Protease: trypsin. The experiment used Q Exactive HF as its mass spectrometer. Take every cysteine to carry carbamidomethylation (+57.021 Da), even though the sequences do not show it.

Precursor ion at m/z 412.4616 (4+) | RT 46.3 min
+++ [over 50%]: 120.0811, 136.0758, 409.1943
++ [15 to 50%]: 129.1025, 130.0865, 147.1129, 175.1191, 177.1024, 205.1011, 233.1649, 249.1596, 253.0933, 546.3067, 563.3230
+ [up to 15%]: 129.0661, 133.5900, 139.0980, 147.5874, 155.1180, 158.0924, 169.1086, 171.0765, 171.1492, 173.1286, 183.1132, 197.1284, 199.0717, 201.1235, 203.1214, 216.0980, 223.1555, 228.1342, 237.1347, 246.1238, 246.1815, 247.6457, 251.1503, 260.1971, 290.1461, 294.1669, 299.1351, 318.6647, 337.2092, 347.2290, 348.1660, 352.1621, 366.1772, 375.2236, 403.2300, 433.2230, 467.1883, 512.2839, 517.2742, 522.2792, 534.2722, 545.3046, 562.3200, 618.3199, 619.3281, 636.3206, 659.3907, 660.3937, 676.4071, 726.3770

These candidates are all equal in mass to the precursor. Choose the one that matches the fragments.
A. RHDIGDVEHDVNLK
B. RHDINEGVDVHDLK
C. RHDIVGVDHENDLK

Option: B; peptide: RHDINEGVDVHDLK. b and y ions matched: 7 for A, 12 for B and 9 for C.

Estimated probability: 0.99
Annotation:
129.1025: y1-H2O
130.0865: y1-NH3
147.1129: y1
147.5874: b2^2+
205.1011: b3^2+
260.1971: y2
294.1669: b2
318.6647: b5^2+
352.1621: internal-DVH
366.1772: internal-HDI
375.2236: y3
409.1943: b3
433.2230: y8-NH3^2+
467.1883: internal-DVHD
512.2839: y4
522.2792: b4
636.3206: b5
726.3770: y6